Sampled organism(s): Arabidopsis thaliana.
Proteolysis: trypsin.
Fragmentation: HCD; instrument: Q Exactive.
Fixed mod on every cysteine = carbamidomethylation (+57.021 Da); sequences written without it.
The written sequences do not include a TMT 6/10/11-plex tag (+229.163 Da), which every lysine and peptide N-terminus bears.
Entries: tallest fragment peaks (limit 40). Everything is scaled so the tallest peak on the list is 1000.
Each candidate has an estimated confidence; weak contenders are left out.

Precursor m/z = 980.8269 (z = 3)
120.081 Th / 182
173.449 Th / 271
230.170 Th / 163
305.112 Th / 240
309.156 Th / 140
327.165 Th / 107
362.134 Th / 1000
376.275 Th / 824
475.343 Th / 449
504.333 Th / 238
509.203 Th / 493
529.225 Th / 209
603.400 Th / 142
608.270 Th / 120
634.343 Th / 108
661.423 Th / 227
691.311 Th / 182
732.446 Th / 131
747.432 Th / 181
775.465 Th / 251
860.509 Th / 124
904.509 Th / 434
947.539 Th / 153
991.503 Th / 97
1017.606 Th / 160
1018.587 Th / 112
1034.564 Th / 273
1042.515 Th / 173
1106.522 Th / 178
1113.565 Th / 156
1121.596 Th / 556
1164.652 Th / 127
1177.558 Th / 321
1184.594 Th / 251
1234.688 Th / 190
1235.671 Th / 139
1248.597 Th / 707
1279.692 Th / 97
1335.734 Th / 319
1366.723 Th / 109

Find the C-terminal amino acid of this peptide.
Residue: lysine (K).

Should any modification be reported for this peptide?
Yes, it carries oxidation on M3.

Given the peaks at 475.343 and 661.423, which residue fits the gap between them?
Gap of 186.080 observed, consistent with residue mass 186.079 for tryptophan (W).

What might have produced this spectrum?
1) GLM(ox)SIEDDAAPTQSDFIENWVK | 99%

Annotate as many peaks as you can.
  120.081 Imm-F
  230.170 tag ion
  309.156 internal PTQ-18
  327.165 internal PTQ
  376.275 y1
  475.343 y2
  529.225 internal PTQSD
  634.343 b4
  661.423 y3
  747.432 b5
  775.465 y4
  904.509 y5
  991.503 b7
  1106.522 b8
  1113.565 b9-64
  1164.652 y7
  1177.558 b9
  1184.594 b10-64
  1248.597 b10
  1279.692 y8
  1366.723 y9

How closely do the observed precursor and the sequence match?
Computed m/z 980.8282, giving -1.3 ppm error.

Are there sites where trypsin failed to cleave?
None.